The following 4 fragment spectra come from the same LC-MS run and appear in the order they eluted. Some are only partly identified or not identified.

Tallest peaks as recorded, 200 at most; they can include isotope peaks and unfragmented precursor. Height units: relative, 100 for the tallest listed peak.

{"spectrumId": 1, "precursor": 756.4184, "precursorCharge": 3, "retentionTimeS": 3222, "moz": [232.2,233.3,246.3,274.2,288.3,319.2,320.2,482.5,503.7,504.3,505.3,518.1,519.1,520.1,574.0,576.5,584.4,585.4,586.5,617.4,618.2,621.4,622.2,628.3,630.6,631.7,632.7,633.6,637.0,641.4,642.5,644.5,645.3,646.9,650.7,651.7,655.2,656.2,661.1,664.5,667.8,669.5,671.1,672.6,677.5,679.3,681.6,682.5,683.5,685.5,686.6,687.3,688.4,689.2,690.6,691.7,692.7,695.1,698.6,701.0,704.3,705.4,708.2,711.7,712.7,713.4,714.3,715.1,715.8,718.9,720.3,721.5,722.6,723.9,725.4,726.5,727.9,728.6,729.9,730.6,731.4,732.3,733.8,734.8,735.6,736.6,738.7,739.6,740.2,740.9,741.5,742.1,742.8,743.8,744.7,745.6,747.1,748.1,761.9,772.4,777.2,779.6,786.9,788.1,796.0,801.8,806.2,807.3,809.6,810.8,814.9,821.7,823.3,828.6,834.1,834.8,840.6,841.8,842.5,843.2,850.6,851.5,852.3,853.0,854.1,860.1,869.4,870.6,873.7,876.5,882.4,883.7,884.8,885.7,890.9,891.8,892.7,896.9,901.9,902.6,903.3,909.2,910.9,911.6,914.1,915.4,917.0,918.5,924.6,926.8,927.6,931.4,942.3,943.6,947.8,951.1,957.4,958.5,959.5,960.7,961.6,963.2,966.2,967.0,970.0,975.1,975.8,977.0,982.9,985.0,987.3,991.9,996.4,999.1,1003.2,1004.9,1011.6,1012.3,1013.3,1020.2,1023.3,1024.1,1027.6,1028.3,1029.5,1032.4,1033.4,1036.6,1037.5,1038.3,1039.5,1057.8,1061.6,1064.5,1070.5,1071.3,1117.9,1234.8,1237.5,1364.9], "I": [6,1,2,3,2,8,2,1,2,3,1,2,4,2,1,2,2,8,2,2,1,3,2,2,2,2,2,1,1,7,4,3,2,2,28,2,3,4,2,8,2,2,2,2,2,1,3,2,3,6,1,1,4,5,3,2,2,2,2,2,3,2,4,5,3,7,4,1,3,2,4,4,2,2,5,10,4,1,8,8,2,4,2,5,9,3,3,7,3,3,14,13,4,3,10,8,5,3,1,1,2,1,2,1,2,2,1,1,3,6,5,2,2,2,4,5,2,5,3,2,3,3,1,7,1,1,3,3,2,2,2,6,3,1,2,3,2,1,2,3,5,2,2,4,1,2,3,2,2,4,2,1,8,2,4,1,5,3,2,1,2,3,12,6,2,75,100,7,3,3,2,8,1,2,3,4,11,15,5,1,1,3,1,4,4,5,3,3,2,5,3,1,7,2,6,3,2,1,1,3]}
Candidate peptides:
#1 (+57.02)-FNPSVLKDSALSTHKPIEVK, highly likely, 85%
Marked peaks: b2 = 319.2, y18^3 or b12-NH3^2 = 650.7, y7 = 850.6, y18-H2O^2 = 966.2, y18^2 = 975.1, b18^2 = 1011.6

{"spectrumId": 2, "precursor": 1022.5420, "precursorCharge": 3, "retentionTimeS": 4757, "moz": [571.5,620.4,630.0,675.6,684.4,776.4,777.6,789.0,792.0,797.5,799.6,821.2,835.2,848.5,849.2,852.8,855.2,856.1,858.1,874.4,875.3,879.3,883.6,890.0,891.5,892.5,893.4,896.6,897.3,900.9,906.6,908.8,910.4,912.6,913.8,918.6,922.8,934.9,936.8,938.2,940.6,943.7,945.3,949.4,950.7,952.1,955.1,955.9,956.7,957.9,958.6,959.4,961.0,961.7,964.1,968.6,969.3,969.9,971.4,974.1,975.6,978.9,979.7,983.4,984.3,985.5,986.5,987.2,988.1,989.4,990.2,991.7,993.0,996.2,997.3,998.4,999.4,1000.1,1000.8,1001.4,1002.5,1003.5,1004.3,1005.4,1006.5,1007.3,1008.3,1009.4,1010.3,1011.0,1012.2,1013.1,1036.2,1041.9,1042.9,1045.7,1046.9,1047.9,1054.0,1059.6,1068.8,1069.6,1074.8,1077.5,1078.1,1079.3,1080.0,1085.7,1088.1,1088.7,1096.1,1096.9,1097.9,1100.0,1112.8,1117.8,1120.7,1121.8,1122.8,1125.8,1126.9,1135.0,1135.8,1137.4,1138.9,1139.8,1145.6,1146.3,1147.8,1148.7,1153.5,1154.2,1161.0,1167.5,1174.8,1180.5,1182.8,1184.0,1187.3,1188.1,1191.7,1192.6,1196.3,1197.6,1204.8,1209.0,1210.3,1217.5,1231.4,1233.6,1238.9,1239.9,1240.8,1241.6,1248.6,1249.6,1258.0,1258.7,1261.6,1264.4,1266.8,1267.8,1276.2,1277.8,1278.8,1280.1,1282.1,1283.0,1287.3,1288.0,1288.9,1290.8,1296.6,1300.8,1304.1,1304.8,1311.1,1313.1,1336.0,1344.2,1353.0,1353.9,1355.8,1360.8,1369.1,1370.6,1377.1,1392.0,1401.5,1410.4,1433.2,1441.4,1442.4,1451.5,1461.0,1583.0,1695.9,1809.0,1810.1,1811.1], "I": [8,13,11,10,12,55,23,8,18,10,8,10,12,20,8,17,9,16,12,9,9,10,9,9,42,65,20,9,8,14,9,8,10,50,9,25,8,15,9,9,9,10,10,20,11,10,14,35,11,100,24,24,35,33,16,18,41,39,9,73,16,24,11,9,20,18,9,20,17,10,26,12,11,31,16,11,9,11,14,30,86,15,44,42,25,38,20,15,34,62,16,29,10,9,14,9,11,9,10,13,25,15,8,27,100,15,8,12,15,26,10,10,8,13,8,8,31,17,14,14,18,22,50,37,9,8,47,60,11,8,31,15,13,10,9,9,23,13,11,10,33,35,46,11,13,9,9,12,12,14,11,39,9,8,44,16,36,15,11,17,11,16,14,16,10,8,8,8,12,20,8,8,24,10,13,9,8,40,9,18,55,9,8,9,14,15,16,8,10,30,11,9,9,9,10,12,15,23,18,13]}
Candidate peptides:
#1 IAEQELLDASERVQLLHTQN(+0.98)TSLINTK, almost certain, 98%
Marked peaks: b6 = 684.4, y7 = 776.4, y7 13C = 777.6, y21-H2O^3 = 789.0, b7 = 797.5, y15^2 = 856.1, y8 = 891.5, b8 = 912.6, b8 13C = 913.8, y10 = 1120.7, y10 13C = 1121.8, b20^2 = 1145.6, y21^2 = 1191.7, b21^2 = 1196.3, b22^2 = 1239.9, y22^2 = 1248.6, y11 = 1258.0, y23^2 = 1313.1, b24^2 = 1353.0, b12 = 1355.8, y24^2 = 1377.1, y25^2 = 1441.4, b14 = 1583.0, b15 = 1695.9, b16 = 1809.0, b16 13C = 1810.1

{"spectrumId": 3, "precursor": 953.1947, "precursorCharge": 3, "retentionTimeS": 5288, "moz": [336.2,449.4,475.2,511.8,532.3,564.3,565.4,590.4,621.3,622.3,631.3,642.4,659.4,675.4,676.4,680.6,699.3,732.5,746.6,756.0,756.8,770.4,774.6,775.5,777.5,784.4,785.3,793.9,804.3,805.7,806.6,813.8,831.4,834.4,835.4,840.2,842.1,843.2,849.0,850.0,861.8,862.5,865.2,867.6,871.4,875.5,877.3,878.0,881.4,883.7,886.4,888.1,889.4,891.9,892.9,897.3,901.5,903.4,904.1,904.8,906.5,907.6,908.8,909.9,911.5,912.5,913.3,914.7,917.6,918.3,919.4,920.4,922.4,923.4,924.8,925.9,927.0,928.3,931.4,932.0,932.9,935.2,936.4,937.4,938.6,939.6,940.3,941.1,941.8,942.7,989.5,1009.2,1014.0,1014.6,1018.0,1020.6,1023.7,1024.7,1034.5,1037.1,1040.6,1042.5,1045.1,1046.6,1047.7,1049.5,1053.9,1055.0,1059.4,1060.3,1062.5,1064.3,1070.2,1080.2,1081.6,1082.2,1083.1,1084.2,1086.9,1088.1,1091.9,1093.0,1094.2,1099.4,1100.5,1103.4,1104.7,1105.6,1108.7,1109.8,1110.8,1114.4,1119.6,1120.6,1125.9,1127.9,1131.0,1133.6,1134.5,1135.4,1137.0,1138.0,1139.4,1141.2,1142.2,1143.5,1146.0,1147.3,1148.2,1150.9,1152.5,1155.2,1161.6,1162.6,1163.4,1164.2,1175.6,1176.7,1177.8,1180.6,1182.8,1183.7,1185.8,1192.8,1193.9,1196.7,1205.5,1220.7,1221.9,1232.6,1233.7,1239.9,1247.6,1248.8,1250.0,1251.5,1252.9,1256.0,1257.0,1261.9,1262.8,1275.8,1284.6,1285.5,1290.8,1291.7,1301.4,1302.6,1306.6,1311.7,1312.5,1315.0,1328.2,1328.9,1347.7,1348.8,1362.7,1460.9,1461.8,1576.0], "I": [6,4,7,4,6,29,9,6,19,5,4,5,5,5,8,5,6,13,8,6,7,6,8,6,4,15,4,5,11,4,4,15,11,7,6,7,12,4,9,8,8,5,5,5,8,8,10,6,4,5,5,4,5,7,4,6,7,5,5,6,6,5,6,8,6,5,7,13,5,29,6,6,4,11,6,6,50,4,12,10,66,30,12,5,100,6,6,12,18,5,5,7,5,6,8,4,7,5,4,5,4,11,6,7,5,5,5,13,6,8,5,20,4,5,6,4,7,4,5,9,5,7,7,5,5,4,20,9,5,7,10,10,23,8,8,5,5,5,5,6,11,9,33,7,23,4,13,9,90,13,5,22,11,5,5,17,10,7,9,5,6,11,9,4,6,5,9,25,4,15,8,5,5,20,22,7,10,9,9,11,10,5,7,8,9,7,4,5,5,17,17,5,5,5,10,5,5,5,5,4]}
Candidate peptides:
#1 (+57.02)-VHVIDPPKIILDGLDADNTVTVIAGSK, less likely, 25%
#2 VH(+57.02)VIDPPKIILDGLDADNTVTVIAGSK, less likely, 15%
#3 VHVID(+57.02)PPKIILDGLDADNTVTVIAGSK, less likely, 10%
#4 VHVIDPPK(+57.02)IILDGLDADNTVTVIAGSK, less likely, 10%
Marked peaks under the best match: y5 = 475.2, b5 = 621.3, b5 13C = 622.3, y7 = 675.4, y22^3 = 746.6, b14^2 = 784.4, b15^2 = 842.1, b17^2 = 935.2, y10 = 989.5, b19^2 = 1042.5, y11 = 1104.7, y11 13C = 1105.6, y22^2 = 1119.6, y12 = 1175.6, b23^2 = 1248.8, y13 = 1290.8, y13 13C = 1291.7

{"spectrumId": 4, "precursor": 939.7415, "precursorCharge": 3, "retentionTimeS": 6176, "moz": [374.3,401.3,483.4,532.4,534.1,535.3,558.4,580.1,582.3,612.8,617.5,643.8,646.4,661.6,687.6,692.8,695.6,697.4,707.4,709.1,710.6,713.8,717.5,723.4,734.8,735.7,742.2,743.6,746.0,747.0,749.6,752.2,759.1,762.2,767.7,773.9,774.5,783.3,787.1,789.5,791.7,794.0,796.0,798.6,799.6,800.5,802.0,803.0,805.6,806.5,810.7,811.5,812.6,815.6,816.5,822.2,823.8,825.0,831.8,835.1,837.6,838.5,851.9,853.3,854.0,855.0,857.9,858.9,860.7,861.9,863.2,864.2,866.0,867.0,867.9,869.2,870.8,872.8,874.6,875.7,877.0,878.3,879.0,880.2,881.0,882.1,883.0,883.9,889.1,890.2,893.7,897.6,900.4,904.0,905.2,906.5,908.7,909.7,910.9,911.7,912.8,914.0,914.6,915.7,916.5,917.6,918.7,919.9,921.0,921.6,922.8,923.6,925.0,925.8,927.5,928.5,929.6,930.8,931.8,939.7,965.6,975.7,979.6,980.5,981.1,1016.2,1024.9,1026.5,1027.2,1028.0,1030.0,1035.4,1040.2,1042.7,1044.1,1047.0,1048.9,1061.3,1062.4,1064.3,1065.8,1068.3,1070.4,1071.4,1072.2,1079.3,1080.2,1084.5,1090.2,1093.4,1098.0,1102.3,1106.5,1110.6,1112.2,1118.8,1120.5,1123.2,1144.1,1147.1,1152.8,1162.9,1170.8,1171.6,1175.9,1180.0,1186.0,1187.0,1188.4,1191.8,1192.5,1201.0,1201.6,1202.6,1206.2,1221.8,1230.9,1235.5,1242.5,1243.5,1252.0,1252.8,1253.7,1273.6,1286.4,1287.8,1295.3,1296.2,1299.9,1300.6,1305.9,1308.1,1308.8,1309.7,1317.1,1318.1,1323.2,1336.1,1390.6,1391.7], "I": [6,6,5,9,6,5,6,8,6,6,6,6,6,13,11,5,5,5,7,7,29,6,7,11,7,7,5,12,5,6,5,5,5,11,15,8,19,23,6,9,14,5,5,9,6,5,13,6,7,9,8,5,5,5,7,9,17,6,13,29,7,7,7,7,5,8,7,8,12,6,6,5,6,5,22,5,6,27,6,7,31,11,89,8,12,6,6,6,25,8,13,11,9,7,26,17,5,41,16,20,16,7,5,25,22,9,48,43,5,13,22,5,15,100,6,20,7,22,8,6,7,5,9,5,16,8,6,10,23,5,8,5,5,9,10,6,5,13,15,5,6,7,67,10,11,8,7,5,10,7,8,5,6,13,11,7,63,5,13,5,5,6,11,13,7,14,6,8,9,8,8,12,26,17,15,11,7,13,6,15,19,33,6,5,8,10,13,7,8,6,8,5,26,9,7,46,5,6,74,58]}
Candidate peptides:
#1 AIMTYVSC(+57.02)FYHAFAGAEQAETAANR with a calcium ion in place of two protons (+37.947 Da); the site is not settled, about even, 40%
Marked peaks: y5 = 532.4, y13^2 or b11^2 = 687.6, y15^2 = 791.7, b14^2 = 831.8, b15^2 or y8 = 860.7, b17^2 = 979.6, y18^2 = 1026.5, y19^2 = 1070.4, y21^2 = 1201.0

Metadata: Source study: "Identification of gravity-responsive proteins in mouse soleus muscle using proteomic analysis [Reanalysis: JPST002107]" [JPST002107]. The sample is from Mus musculus. Soleus muscle proteins, apparently split into soluble and insoluble fractions, tryptic digestion, LC-MS/MS data-dependent acquisition on LTQ Orbitrap Elite; Mascot search against UniProt, 1% FDR; label-free quantification in Progenesis. The proteins underwent trypsin digestion. For these measurements the instrument was LTQ Orbitrap Elite. Fragment masses are of low resolution, good to about 0.5 m/z.